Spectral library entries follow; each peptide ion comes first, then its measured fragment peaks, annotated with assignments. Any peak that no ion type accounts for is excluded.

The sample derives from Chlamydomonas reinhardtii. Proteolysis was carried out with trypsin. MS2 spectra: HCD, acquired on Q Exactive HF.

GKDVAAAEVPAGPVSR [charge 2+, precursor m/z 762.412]
175.12,100 [y1]
186.12,63 [b2]
187.11,45 [VS internal]
301.15,79 [b3]
343.20,30 [KDV internal]
371.19,34 [AAEV internal]
683.38,96 [y7]
782.46,61 [y8]
911.50,46 [y9]
982.53,61 [y10]
1053.56,73 [y11]
1124.60,63 [y12]
Certainty: confident, 99%

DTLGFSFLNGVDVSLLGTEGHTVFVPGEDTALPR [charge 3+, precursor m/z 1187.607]
254.15,10 [VPG internal]
255.15,16 [y2-NH3]
261.16,8 [FL internal]
271.14,9 [NGV internal]
272.13,8 [GVD internal]
272.17,33 [y2]
274.12,10 [GFS-H2O internal]
282.18,11 [ALP internal]
284.13,15 [PGE internal]
292.13,10 [GFS internal]
312.16,31 [b3-H2O]
369.18,11 [b4-H2O]
387.19,25 [b4]
399.15,8 [PGED internal]
534.26,7 [b5]
557.34,56 [y5]
603.28,10 [b6-H2O]
672.37,13 [y6]
955.49,100 [y9]
1054.56,18 [y10]
1171.58,8 [b23-H2O++]
1201.62,26 [y11]
1300.68,22 [y12]
1401.74,26 [y13]
1538.80,11 [y14]
1595.82,20 [y15]
1724.86,10 [y16]
1825.91,9 [y17]
1882.93,29 [y18]
1996.04,15 [y19]
2196.13,7 [y21]
Certainty: confident, 99%

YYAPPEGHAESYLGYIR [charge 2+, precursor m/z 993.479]
158.09,10 [y1-NH3]
175.12,73 [y1]
271.18,12 [y2-NH3]
284.12,10 [PEG internal]
299.14,100 [a2]
324.16,14 [PPE internal]
327.13,37 [b2]
381.17,13 [PPEG internal]
421.18,10 [PEGH internal]
492.22,10 [PEGHA internal]
621.26,12 [PEGHAE internal]
621.36,12 [y5]
746.37,20 [y13++]
746.87,28 [y13++ 13C]
794.89,54 [y14++]
871.46,24 [y7]
1000.51,33 [y8]
1053.53,10 [y9-H2O]
1071.55,45 [y9]
1208.62,15 [y10]
1265.64,32 [y11]
1394.67,23 [y12]
1491.73,51 [y13]
1588.78,20 [y14]
Certainty: confident, 99%

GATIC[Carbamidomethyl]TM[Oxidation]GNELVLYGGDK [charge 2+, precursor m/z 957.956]
136.08,100 [imm(Y)]
147.11,42 [y1]
212.10,65 [b3-H2O]
230.11,60 [b3]
262.14,16 [y2]
319.16,31 [y3]
325.19,26 [b4-H2O]
343.20,14 [b4]
376.19,74 [y4]
539.25,60 [y5]
652.33,35 [y6]
751.40,28 [y7]
Certainty: confident, 99%